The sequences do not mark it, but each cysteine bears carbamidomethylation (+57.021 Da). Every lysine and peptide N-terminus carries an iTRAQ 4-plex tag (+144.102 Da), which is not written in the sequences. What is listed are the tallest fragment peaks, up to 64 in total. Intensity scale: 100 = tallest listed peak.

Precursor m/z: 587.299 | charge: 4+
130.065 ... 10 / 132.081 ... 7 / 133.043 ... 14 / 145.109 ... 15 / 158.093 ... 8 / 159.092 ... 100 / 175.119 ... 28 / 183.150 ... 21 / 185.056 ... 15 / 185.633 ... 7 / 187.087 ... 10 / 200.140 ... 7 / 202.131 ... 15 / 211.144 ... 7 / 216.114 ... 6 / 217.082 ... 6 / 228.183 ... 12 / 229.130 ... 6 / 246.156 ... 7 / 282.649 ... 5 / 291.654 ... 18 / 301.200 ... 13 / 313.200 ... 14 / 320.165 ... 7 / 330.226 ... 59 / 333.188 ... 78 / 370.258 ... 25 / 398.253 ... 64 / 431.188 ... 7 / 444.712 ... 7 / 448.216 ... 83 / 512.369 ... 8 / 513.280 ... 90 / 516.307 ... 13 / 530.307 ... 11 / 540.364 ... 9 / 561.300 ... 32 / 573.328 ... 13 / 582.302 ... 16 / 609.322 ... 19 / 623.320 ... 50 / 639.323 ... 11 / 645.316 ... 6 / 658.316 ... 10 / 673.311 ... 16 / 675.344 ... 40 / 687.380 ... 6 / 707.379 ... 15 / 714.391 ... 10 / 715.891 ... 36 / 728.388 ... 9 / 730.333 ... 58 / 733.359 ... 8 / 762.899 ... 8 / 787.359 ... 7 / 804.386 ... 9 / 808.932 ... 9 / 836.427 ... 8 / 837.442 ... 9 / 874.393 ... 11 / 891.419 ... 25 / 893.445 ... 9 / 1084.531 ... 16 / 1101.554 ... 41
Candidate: GPVDCGWGKPISENLDSAR (confidence 0.99)
Mods: only the fixed ones
Formula: C95[13C]6H160N28[15N]2O32S
Calculated monoisotopic mass: 2345.1678 Da
Intensity explained: 83%
Protein match: Sperm acrosome membrane-associated protein 1 (Spaca1, Q9DA48)
Position in protein: 127-145
Residues the ladder does not order: P2-V3, P10-I11
Peak annotations:
133.04	C(cam) immonium
145.11	cleaved tag
158.09	y1-NH3
159.09	W immonium
175.12	y1
183.15	int. PI-CO
202.13	b1
211.14	int. PI
217.08	int. SE
229.13	y2-NH3
246.16	y2
330.23	int. GK
333.19	y3
370.26	a3
398.25	b3
431.19	y4-NH3
448.22	y4
513.28	b4
516.31	int. WGK
540.36	int. GKPI
561.30	y5
573.33	int. GWGK
623.32	b9++
645.32	a5
658.32	y6-NH3
673.31	b5
675.34	y6
687.38	y11++
707.38	y12-NH3++
715.89	y12++
728.39	b11++
730.33	b6
762.90	b12-H2O++
787.36	y7-NH3
804.39	y7
808.93	y13++
836.43	b13++
837.44	y14++
874.39	y8-NH3
891.42	y8
893.45	b14++
1084.53	y10-NH3
1101.55	y10

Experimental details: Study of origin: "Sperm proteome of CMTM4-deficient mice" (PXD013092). This one is from Mus musculus. Conditions of this sample: material: sperm; itraq mix: Cmtm4 knockout and wild type. Protease used: trypsin. Mass spectrometer used: Q Exactive.